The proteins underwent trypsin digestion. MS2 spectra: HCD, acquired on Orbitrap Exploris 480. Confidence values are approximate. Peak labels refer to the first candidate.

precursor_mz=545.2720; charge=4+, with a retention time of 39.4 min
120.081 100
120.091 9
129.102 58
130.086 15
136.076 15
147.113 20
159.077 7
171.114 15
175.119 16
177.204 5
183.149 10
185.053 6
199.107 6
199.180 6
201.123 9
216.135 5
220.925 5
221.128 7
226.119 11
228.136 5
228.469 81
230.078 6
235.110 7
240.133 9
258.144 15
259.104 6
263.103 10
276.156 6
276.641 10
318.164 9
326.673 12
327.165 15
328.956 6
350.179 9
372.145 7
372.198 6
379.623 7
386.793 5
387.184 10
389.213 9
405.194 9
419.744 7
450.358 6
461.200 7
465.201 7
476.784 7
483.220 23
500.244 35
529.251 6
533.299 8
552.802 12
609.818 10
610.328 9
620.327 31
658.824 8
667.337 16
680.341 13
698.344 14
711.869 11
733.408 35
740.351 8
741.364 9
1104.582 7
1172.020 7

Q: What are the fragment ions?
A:
147.113	y(1) +K
276.156	y(2) +E
405.194	y(3) +E
533.299	y(4) +K
620.327	y(5) +S
733.408	y(6) +L
1104.582	y(10)
552.802	y(10)^2
609.818	y(11)^2 +N
667.337	y(12)^2 +D
500.244	b(4)
698.344	b(6) +PT
129.102	y(1)-18
130.086	y(1)-17
258.144	y(2)-18
387.184	y(3)-18
658.824	y(12)-17^2
240.133	b(2)-17
120.081	b(2)-18^2
483.220	b(4)-17
680.341	b(6)-18
171.114	int PT-28
199.107	int PT
201.123	int LS
216.135	int SK
226.119	int QP
228.136	int NI
230.078	int DN
235.110	int FD-28
259.104	int NSG
263.103	int FD
327.165	int QPT
461.200	int PTFD

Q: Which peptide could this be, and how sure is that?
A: KQDQPTFDNSGNILSKEEK
Estimated confidence: 99%

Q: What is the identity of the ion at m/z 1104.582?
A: m/z 1104.582 is assigned as y(10), that is, the last 10 residues (SGNILSKEEK), charge 1+.

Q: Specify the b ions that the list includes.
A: b4 and b6.